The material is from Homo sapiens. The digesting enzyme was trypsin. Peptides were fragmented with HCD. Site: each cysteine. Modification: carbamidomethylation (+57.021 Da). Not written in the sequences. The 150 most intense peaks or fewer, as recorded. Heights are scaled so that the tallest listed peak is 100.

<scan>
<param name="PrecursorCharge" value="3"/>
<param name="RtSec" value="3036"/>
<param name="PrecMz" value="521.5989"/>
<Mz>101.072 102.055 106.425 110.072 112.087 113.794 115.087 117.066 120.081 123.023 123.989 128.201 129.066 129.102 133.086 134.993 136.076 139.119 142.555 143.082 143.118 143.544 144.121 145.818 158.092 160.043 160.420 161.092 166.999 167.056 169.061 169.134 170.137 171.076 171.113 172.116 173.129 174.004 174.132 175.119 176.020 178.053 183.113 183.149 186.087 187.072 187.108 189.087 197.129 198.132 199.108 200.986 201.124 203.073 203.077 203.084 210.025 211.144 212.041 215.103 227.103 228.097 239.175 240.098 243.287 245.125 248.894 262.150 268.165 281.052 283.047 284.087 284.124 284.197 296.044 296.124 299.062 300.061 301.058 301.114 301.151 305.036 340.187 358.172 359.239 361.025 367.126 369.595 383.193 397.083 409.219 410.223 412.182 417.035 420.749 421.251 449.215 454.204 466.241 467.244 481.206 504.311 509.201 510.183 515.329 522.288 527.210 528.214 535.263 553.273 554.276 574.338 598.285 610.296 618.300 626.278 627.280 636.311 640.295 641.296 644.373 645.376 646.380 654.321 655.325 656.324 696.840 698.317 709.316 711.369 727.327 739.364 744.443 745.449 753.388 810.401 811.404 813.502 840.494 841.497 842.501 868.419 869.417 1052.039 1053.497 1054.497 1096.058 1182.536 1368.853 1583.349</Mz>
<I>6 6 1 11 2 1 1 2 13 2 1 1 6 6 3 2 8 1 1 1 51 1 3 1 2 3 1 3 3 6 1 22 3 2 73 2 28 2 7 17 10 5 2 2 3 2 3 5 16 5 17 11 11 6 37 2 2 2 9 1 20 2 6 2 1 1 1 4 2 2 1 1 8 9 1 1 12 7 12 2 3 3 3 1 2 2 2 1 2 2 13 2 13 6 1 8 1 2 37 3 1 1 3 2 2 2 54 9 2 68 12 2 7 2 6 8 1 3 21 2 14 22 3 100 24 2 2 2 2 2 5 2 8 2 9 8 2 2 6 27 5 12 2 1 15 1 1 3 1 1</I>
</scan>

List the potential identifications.
AVLPEGQDVTSGFSR [almost certain, 99%]

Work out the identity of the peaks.
y6 at 654.321, b2 at 171.113, y5 at 553.273, int(PEGQD) at 527.210, a2 at 143.118, y4 at 466.241, int(VT-28) at 173.129, y6 isotope at 655.325, y12^2+ at 640.295, int(PE) at 227.103, y1 at 175.119, int(PE-28) at 199.108, y10 at 1053.497, y3 at 409.219, int(PEGQ) at 412.182, imm(F) at 120.081, y8 at 868.419, y5 isotope at 554.276, int(VT) at 201.124, b3 at 284.197, int(PEGQD) isotope at 528.214, y7 at 753.388, int(PEGQDV) at 626.278, b8 at 810.401, int(PEG) at 284.124, int(VT-28) isotope at 174.132, imm(Q) at 101.072, imm(E) at 102.055, int(TS) at 189.087, y2 at 262.150, y6-18 at 636.311, int(LPE) at 340.187, y11 at 1182.536, int(GQ) at 186.087, a2 isotope at 144.121, int(TS-28) at 161.092, y4 isotope at 467.244, int(DV-28) at 187.108, int(GQD) at 301.114, y1-17 at 158.092, b8 isotope at 811.404, int(LP-28) at 183.149, y8 isotope at 869.417, int(EG) at 187.072, imm(R-17) at 112.087, y5-18 at 535.263, y3 isotope at 410.223, int(LP) at 211.144, y13^2+ at 696.840, int(TS-18) at 171.076, y6 2nd isotope at 656.324, int(VT-18) at 183.113, b2 isotope at 172.116, int(EG-18) at 169.061, y2-17 at 245.125, int(DV) at 215.103, y4-17 at 449.215, y10 isotope at 1054.497, int(PEGQDV) isotope at 627.280